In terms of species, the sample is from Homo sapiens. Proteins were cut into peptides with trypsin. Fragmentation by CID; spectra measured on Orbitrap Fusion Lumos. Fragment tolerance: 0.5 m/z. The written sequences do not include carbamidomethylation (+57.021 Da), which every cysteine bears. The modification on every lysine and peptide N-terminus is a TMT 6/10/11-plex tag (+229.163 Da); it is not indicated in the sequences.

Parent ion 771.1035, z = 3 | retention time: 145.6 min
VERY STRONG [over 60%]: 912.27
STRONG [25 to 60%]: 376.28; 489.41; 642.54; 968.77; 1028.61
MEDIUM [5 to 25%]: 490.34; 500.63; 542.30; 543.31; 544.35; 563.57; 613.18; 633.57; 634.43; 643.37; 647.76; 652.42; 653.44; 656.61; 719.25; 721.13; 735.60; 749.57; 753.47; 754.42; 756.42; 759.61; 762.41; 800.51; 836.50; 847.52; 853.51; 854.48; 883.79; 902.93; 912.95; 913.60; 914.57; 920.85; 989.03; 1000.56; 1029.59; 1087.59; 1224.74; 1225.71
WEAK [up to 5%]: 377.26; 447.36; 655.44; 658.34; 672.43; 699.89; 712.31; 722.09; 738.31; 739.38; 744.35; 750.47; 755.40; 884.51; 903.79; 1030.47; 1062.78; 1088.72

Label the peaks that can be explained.
y1: 376.28
y2: 489.41
y3: 652.42
y5: 853.51
y6: 1000.56
y7: 1087.59
y7++: 544.35
y9++: 642.54
y10++: 699.89
y11++: 756.42
b3: 543.31
b4: 672.43
b5: 800.51
b6: 913.60
b7: 1028.61
b8++: 563.57
b9: 1224.74
b9++: 613.18
b14++: 912.27
b15++: 968.77
y3-H2O: 634.43
y5-NH3: 836.50
b11-H2O++: 721.13
y1 isotope: 377.26
y2 isotope: 490.34
y3 isotope: 653.44
b6 isotope: 914.57
b7 isotope: 1029.59
y7 isotope: 1088.72
b9 isotope: 1225.71

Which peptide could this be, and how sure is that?
SIIEQLDPVSFSNYLK
Reliability: firm, 99%

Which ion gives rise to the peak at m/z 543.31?
Assignment for m/z 543.31: b3, i.e. the first 3 residues (SII), charge 1+.

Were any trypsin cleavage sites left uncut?
Missed cleavages: none.

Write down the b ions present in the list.
b3, b4, b5, b6, b7, b8, b9, b14 and b15.